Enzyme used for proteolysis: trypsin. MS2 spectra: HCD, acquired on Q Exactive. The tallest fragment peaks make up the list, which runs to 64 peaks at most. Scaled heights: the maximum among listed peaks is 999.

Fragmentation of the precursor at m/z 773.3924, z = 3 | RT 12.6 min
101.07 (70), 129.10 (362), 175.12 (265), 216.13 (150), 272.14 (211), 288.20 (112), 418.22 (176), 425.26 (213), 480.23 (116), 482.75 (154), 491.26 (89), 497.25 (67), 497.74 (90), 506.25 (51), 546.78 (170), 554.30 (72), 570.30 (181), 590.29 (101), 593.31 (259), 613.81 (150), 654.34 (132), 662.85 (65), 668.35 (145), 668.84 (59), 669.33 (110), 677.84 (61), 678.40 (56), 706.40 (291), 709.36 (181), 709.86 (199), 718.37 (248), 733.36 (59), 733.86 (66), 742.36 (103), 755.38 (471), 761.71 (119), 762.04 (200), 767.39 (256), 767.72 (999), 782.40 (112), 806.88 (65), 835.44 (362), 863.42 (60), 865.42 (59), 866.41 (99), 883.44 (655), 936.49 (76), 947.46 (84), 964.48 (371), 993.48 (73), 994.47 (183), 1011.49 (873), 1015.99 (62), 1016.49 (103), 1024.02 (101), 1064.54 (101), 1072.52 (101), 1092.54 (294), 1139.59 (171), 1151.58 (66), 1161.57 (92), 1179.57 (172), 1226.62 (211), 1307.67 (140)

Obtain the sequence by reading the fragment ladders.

The neutral mass is 2317.155 Da for the 3+ precursor at m/z 773.3924.

y fragments, read from the C-terminus, starting with one water and one proton (19.018):
y1 175.12: +156.10 = R
y2 288.20: +113.08 = L/I
y3 425.26: +137.06 = H
y4 554.30: +129.04 = E
y5 668.35: +114.05 = N
y6 755.38: +87.03 = S
y7 883.44: +128.06 = Q
y8 1011.49: +128.05 = Q
y9 1139.59: +128.10 = K
y10 1226.62: +87.03 = S
Delta (MH+ - last y): 1091.54 = an unassigned stretch

b ladder (N-terminus first), start = proton (1.007):
b2 272.14: +271.13 = a gap that may be D + R (this step gives no order)
b4 480.23: +208.09 = a gap that may be A + H (this step gives no order)
b5 593.31: +113.08 = L/I
b6 706.40: +113.09 = L/I
b7 835.44: +129.04 = E
b8 964.48: +129.04 = E
b9 1092.54: +128.06 = Q
b10 1179.57: +87.03 = S
b11 1307.67: +128.10 = K

Combined: [271.13 Da][208.09 Da]LLEEQSKQQSNEHLR. These steps give only the mass of each gap. Any L could be I.

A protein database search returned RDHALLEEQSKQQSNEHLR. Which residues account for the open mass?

Gap 271.13 -> RD (271.128)
Gap 208.09 -> HA (208.096)
The whole peptide comes to 2317.152 Da, against 2317.155 measured.

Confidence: 0.99
Explained peaks:
immonium Q	101.07
y1	175.12
internal SK	216.13
b2	272.14
y2	288.20
b7 2+	418.22
y3	425.26
b4	480.23
b8 2+	482.75
y8-H2O 2+	497.25
y8-NH3 2+	497.74
y8 2+	506.25
b9 2+	546.78
y4	554.30
y9 2+	570.30
b10 2+	590.29
b5	593.31
y10 2+	613.81
b11 2+	654.34
y5	668.35
y11-H2O 2+	668.84
y11-NH3 2+	669.33
y11 2+	677.84
a6	678.40
b6	706.40
b12-H2O 2+	709.36
b12-NH3 2+	709.86
b12 2+	718.37
y12-H2O 2+	733.36
y12-NH3 2+	733.86
y12 2+	742.36
y6	755.38
p-H2O 3+	767.39
p-NH3 3+	767.72
b13 2+	782.40
y13 2+	806.88
b7	835.44
y14 2+	863.42
y7-H2O	865.42
y7-NH3	866.41
y7	883.44
a8	936.49
b16 2+	947.46
b8	964.48
y8-H2O	993.48
y8-NH3	994.47
y8	1011.49
b17 2+	1015.99
b17 2+ isotope	1016.49
y17 2+	1024.02
b18 2+	1072.52
b9	1092.54
y9	1139.59
a10	1151.58
b10-H2O	1161.57
b10	1179.57
y10	1226.62
b11	1307.67